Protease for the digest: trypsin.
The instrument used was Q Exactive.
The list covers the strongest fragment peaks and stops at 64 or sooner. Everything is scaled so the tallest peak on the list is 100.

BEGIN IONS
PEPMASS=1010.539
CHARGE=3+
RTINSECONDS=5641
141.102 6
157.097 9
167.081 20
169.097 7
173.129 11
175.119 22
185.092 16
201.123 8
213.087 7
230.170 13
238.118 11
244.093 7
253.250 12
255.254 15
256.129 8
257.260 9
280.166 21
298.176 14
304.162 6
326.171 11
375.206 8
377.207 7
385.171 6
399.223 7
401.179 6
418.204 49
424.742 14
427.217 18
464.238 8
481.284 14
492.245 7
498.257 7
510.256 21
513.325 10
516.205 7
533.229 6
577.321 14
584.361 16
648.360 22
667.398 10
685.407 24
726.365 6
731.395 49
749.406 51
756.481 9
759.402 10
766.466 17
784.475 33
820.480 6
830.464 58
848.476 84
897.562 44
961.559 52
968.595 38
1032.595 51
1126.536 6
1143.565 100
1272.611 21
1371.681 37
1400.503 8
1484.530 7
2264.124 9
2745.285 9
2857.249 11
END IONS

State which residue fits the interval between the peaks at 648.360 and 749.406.
The separation is 101.046, consistent with threonine (T) at residue mass 101.048.

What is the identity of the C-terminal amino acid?
Arginine, i.e. R.

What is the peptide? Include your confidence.
[+229.1629]-M[+15.9949]SLATVIAPSLETVVEPASELLDNER
Conf.: confident

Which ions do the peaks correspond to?
y1 at 175.12, y2 at 304.16, y3 at 418.20, y4 at 533.23, y6 at 759.40, y10 at 1143.57, y11 at 1272.61, y12 at 1371.68, b1 at 377.21, b2 at 464.24, b3 at 577.32, b4 at 648.36, b5 at 749.41, b6 at 848.48, b7 at 961.56, b8 at 1032.60, y3-NH3 at 401.18, y4-NH3 at 516.21, y10-NH3 at 1126.54, b3-CH4SO at 513.33, b4-CH4SO at 584.36, b5-CH4SO at 685.41, b5-H2O at 731.40, b6-CH4SO at 784.48, b6-H2O at 830.46, b7-CH4SO at 897.56, b8-CH4SO at 968.60, a6 at 820.48, int(AP-CO) at 141.10, int(PS-CO) at 157.10, int(PS-H2O) at 167.08, int(AP) at 169.10, int(SL-CO) at 173.13, int(PS) at 185.09, int(SL) at 201.12, int(APS-H2O) at 238.12, int(NE) at 244.09, int(APS) at 256.13, int(PSL-H2O) at 280.17, int(PSL) at 298.18, int(VEP) at 326.17, int(EPAS) at 385.17, int(PSLE) at 427.22, int(PASEL) at 498.26, tag ion at 230.17